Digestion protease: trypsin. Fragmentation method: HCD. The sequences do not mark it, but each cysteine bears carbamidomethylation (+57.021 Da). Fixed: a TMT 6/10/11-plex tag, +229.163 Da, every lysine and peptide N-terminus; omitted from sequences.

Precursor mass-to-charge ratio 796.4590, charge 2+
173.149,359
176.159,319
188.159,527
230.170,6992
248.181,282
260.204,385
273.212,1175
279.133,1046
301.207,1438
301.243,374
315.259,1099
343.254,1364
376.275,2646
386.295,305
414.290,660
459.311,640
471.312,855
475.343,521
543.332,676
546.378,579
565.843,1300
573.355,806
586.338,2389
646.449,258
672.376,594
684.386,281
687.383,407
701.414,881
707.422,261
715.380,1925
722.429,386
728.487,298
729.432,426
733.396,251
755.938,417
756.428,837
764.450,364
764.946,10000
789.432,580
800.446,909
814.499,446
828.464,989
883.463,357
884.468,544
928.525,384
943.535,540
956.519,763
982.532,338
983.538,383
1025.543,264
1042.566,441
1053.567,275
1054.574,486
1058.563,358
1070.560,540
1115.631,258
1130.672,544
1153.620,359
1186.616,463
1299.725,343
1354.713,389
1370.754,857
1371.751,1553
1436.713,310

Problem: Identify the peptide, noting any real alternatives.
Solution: AIEEQM(ox)VAVK
Est. probability: 0.99
Also possible: none

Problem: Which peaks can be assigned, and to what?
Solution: cleaved tag at 230.170, a1 at 273.212, b1 at 301.207, y1 at 376.275, a2 at 386.295, b2 at 414.290, y2 at 475.343, b3 at 543.332, y3 at 546.378, b4 at 672.376, y5-CH4SO at 728.487, b7-CH4SO at 982.532, b7-CH4SO M+1 at 983.538

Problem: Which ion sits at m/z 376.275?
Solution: m/z 376.275 is assigned as y1, that is, the last residue (K), charge 1+.

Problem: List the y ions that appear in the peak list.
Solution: y1, y2 and y3.

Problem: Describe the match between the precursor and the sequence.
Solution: Referenced to the computed m/z of 796.4601, the error is -1.4 ppm.

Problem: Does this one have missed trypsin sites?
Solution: Zero.